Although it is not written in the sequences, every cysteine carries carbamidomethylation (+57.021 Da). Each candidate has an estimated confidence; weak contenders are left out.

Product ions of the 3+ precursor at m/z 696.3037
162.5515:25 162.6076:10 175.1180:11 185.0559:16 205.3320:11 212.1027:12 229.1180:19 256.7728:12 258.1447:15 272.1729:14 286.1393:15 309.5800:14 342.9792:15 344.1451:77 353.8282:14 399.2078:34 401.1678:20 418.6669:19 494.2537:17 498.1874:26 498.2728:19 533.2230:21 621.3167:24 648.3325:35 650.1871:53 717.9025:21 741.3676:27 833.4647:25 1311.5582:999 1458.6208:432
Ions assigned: y1 (175.12), int. PN (212.10), int. LD (229.12), a3 (258.14), b3 (286.14), int. LDD (344.15), y3 (399.21), b4 (401.17), b5-H2O (498.19), y4 (498.27), y6 (741.37), y11 (1311.56), y12 (1458.62)
Peptide candidates:
1) DGLDDLFPNDEDDQVSHR (90%)
Mods: none
Molecular formula: C86H127N25O36
Precursor mass error: +0.8 ppm
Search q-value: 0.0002
From protein: Kinesin light chain (LOC113039736, A0A6P6J0L1)
Position in protein: 170-187
Stretches of unproven order: D1-L3, D5-L6, P8-D12, D13-Q14, S16-H17

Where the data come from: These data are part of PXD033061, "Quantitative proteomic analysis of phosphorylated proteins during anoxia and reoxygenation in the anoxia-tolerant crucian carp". Sample: Carassius carassius. Sample conditions: material: brain; extract: phosphopeptides (TiO2 enrichment). Protease for the digest: trypsin. Acquired on Q Exactive.